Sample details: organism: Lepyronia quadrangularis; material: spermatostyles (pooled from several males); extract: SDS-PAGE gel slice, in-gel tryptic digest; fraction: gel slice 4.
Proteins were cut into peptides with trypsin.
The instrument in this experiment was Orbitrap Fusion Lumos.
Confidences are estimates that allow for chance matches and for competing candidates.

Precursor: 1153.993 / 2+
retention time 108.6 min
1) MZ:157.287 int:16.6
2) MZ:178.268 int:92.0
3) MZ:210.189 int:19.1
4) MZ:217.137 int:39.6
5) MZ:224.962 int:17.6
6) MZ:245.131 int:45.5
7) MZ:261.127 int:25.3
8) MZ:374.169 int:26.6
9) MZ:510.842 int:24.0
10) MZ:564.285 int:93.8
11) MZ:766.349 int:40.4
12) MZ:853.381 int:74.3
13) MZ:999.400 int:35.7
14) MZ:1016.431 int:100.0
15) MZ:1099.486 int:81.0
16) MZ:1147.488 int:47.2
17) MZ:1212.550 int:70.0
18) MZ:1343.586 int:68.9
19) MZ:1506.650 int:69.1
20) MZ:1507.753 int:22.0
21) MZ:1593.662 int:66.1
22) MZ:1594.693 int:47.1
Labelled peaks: 564.285 y4, 766.349 y6 +SD, 853.381 y7 +S, 1016.431 y8 +Y, 1147.488 y9 +M, 245.131 b2 +ML, 374.169 b3 +E, 999.400 y8-NH3, 217.137 a2, 261.127 int. M(ox)L
Proposed peptide: MLEFESYM(ox)LMYSSDNQFR
Estimated confidence: 0.85
Lower-ranked matches: anything else (confidence 0.15)
PTMs: oxidation on M8
Formula: C101H147N23O33S3
Theoretical neutral mass: 2305.9694 Da
Cleavages seen: 7 of 17
Protein match: Cytochrome c oxidase subunit 2 (COII, D8WYI2)
Measured neutral mass: 2305.971 Da
Order not shown by the fragments: M1-L2, F4-L9, S13-D14, N15-R18